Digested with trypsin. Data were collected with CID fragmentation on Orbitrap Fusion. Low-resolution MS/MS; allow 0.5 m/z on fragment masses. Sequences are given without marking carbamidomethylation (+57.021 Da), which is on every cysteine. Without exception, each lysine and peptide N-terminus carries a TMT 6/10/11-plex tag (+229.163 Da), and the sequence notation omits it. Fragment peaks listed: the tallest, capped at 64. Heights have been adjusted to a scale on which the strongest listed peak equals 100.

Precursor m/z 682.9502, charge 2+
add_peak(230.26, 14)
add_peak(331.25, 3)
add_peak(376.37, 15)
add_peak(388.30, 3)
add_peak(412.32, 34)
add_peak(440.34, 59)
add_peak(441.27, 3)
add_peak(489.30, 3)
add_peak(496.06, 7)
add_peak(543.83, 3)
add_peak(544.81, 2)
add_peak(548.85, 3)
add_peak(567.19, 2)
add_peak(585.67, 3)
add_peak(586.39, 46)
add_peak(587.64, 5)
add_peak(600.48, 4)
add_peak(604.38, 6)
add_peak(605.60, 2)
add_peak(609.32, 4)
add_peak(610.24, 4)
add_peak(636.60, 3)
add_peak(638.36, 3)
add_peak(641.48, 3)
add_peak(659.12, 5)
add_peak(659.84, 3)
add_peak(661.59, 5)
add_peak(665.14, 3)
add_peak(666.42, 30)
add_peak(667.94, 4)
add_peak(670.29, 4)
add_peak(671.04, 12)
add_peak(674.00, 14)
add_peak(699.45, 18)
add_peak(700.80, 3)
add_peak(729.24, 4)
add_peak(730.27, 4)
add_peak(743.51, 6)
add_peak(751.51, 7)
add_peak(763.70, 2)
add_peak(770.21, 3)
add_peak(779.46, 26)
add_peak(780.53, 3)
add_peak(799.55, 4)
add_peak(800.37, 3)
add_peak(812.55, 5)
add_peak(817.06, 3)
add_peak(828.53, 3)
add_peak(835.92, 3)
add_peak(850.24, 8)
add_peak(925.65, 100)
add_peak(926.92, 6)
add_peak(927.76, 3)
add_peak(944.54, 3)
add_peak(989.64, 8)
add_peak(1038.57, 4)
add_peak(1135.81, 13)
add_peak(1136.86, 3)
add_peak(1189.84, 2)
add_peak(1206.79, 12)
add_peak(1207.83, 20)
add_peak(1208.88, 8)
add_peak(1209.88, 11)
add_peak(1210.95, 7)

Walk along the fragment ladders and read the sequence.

Precursor at m/z 682.9502 and 2+, hence neutral mass 1363.886 Da.

The y ladder begins at 19.018 (water plus a proton) and is read from the C-terminus:
y1 376.37: +357.35 = K(+229.16)
y2 489.30: +112.93 = L/I
y3 586.39: +97.09 = P
y4 699.45: +113.06 = L/I
y5 828.53: +129.08 = E
y6 925.65: +97.12 = P
The whole peptide (MH+) lies 439.24 above the last y ion, matching maybe L/I + P, after taking off the terminal +229.16; order not shown

b fragments, read from the N-terminus, starting with one proton (1.007):
b2 440.34: +439.33 = maybe L/I + P, after taking off the terminal +229.16; order not shown
b4 666.42: +226.08 = maybe E + P, or L/I + L/I; order not shown
b5 779.46: +113.04 = L/I
b7 989.64: +210.18 = maybe L/I + P; order not shown
What remains between the final b ion and the whole peptide (MH+, less water)? 357.24 = K(+229.16)

Reading, N- to C-terminus: <gap 439.33>PELPLK (unresolved stretches are given as masses). Each L may be isoleucine.

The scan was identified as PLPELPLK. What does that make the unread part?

439.33 = [+229.1629]-PL (calculated 439.300)
Total: 1363.884 Da calculated, 1363.886 Da from the precursor.

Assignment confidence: 0.99
Labelled peaks: 376.37 (y1); 489.30 (y2); 586.39 (y3); 699.45 (y4); 828.53 (y5); 925.65 (y6); 440.34 (b2); 666.42 (b4); 779.46 (b5); 989.64 (b7); 412.32 (a2); 751.51 (a5); 674.00 (prec-H2O++); 441.27 (b2 13C); 780.53 (b5 13C)